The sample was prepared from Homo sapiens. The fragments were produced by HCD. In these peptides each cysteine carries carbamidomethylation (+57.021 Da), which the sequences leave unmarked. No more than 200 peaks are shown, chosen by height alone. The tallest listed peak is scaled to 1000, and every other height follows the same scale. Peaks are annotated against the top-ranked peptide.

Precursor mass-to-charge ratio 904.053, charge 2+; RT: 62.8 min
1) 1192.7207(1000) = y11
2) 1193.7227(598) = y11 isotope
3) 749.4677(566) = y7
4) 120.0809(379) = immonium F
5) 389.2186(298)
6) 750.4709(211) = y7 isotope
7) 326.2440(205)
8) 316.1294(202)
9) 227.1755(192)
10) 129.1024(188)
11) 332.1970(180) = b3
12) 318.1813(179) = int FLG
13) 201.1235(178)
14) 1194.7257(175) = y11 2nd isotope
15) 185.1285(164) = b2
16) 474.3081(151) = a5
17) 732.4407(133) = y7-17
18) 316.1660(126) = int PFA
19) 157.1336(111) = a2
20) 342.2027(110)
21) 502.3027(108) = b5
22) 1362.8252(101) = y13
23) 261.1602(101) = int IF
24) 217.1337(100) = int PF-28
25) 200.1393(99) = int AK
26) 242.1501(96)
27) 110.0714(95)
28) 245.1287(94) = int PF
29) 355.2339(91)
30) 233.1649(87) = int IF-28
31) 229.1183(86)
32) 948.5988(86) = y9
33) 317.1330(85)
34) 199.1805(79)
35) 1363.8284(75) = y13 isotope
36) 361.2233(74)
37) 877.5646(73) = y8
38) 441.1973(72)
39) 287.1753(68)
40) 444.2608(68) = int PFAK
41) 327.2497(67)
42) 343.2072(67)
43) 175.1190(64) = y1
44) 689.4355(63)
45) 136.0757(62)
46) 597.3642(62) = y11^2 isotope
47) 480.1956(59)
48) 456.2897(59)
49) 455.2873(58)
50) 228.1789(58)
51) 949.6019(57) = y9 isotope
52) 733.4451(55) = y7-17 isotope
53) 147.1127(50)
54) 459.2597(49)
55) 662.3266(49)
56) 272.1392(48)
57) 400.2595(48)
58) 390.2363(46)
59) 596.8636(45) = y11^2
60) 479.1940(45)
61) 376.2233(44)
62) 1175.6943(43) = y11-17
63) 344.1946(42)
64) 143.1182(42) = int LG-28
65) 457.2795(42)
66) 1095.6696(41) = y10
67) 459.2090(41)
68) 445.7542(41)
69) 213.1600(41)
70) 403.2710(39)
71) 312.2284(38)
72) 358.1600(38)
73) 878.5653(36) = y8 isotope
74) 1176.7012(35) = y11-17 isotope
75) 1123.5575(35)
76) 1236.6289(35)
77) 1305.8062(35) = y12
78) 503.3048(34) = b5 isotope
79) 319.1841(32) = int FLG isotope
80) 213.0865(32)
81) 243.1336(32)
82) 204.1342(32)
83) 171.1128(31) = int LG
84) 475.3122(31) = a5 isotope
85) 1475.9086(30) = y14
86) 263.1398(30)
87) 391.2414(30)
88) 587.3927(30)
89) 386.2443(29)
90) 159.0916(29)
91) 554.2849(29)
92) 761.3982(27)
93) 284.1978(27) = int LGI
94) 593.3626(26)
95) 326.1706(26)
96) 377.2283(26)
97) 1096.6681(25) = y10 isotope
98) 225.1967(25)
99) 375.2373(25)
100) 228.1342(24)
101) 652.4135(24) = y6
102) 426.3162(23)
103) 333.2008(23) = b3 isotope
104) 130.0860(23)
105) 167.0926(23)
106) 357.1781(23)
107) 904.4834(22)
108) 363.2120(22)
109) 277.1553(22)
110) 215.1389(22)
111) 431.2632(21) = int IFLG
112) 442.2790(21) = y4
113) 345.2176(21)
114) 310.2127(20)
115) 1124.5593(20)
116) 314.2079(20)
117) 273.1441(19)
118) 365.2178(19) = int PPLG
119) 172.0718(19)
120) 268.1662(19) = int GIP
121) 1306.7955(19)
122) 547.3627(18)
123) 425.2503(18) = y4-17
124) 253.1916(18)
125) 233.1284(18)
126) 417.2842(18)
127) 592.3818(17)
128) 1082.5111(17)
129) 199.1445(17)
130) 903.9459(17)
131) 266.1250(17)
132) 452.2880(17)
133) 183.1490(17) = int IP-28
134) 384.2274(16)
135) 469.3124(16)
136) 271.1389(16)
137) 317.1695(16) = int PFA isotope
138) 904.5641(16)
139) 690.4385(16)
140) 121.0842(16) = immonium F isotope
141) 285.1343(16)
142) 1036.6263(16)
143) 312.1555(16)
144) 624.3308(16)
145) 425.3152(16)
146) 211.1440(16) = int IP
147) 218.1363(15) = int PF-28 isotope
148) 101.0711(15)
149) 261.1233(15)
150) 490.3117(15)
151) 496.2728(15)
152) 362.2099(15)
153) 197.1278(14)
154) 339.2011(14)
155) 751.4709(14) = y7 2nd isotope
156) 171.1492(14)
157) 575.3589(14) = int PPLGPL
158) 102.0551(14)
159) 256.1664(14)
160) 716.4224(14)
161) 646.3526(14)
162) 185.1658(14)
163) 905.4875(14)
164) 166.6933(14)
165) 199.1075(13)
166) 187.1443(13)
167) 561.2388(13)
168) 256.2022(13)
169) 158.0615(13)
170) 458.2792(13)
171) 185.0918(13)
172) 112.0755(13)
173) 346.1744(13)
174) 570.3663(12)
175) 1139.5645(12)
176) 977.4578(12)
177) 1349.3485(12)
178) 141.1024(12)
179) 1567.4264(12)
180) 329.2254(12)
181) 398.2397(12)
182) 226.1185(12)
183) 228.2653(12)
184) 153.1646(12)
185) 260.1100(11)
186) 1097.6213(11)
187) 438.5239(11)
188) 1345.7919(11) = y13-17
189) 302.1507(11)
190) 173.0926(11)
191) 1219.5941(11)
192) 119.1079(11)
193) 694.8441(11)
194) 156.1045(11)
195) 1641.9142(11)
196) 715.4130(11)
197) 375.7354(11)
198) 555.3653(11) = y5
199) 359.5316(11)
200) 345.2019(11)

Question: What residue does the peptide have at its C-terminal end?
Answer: R, that is, arginine.

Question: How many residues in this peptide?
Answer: 17 amino acid residues.

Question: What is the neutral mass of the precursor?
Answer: In daltons, 1806.091, from (m/z − 1.00728) × 2.

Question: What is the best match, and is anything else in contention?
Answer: AIFLGIPFAKPPLGPLR
Chance of being right: 99%

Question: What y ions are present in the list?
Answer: y1, y4, y5, y6, y7, y8, y9, y10, y11, y12, y13 and y14.

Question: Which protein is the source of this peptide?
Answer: Liver carboxylesterase 1 (CES1, P23141), residues 48 to 64.

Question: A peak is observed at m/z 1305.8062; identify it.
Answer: The ion y12 gives the peak at m/z 1305.8062; it corresponds to the last 12 residues (IPFAKPPLGPLR), charge 1+.

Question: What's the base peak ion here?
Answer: That peak, m/z 1192.7207, is y11: the last 11 residues (PFAKPPLGPLR), charge 1+.